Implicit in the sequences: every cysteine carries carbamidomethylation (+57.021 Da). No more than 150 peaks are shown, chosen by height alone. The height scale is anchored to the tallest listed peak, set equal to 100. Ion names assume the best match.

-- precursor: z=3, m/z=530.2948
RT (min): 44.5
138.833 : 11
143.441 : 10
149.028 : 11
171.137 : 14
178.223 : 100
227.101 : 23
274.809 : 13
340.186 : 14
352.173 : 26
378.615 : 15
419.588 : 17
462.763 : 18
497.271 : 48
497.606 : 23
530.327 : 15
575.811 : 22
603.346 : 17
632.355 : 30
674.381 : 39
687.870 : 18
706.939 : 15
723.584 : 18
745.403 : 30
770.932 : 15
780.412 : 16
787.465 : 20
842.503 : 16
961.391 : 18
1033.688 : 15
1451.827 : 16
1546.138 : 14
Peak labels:
  603.346 y5
  674.381 y6
  787.465 y7
  462.763 y8^2+
  575.811 y10^2+
  632.355 y11^2+
  745.403 y13^2+
  497.271 y13^3+
  687.870 y12-H2O^2+
  340.186 internal PEL
  497.606 y13^3+ iso1
Proposed peptide: VPELPEHIASELVR - very strong, 99%
Modifications: none
Theoretical neutral mass: 1587.8621 Da
Backbone bonds with an ion: 7 of 13
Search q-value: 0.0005
Protein's organism: Mycolicibacterium smegmatis
Observed mass: 1587.863 Da

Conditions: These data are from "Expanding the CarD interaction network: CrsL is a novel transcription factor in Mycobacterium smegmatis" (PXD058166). In terms of species, the sample is from Mycolicibacterium smegmatis. Recorded for this sample: material: cells; genotype: CarD-FLAG; treatment: anhydrotetracycline induction; dose: 1 ng/mL anhydrotetracycline; time: stationary phase (24 h); medium: Middlebrook 7H9 with 0.2% glycerol and 0.05% Tween 80; extract: anti-FLAG immunoprecipitation eluate. Digestion enzyme: trypsin. Instrument: Orbitrap Fusion Lumos; fragmentation: HCD.